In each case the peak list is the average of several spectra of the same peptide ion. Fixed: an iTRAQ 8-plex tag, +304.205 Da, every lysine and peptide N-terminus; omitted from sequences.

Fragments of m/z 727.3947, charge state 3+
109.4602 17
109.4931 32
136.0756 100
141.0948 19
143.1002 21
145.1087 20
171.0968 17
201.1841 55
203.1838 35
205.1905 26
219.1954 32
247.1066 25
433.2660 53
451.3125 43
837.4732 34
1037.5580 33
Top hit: QFGSLAEYTAVEEK
Confidence in the match: 0.90
Modifications: only the fixed ones
Chemical formula: C84[13C]14H154N22[15N]2O31
Monoisotopic mass: 2179.1622 Da
Explained intensity: 47%
Bonds covered: 4 of 13
From protein: NADPH-dependent alkenal/one oxidoreductase, chloroplastic (AOR, Q9ZUC1)
Protein positions: 178-191
Protein's organism: Arabidopsis thaliana
Residues whose order the peaks leave open: F2-L5, A6-E7, Y8-E13
Peak labels:
109.4602 17 ?
109.4931 32 ?
136.0756 100 immonium Y
141.0948 19 ?
143.1002 21 ?
145.1087 20 ?
171.0968 17 ?
201.1841 55 ?
203.1838 35 ?
205.1905 26 ?
219.1954 32 ?
247.1066 25 ?
433.2660 53 b1
451.3125 43 y1
837.4732 34 b5
1037.5580 33 b7

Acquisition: The sample comes from Arabidopsis thaliana. The peptide ions were fragmented by HCD.